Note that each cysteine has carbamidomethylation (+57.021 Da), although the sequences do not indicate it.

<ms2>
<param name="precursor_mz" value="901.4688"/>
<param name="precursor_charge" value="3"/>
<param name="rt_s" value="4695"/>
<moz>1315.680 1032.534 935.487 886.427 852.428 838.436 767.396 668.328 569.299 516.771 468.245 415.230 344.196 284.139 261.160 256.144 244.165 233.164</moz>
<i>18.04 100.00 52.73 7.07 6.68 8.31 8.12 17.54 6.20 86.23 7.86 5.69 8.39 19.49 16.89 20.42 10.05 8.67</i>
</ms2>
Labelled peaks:
| m/z | ion |
|---|---|
| 935.487 | b9 |
| 468.245 | b9 2+ |
| 1032.534 | b10 +P |
| 516.771 | b10 2+ |
Leading candidate: QGDLQPPAKPEQGSSASRPVPASRGGK
Reliability: 0.40
Close rivals: none close
Measured neutral mass: 2701.385 Da

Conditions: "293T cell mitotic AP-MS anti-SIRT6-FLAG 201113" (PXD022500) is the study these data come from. Sample from Homo sapiens. Sample conditions: strain: HEK293T; material: cells; treatment: paclitaxel (mitotic arrest); time: mitosis; medium: DMEM with 10% fetal bovine serum; extract: anti-FLAG immunoprecipitation, in-gel digest. The proteins had been digested by trypsin. Fragmentation: HCD; instrument: Q Exactive HF.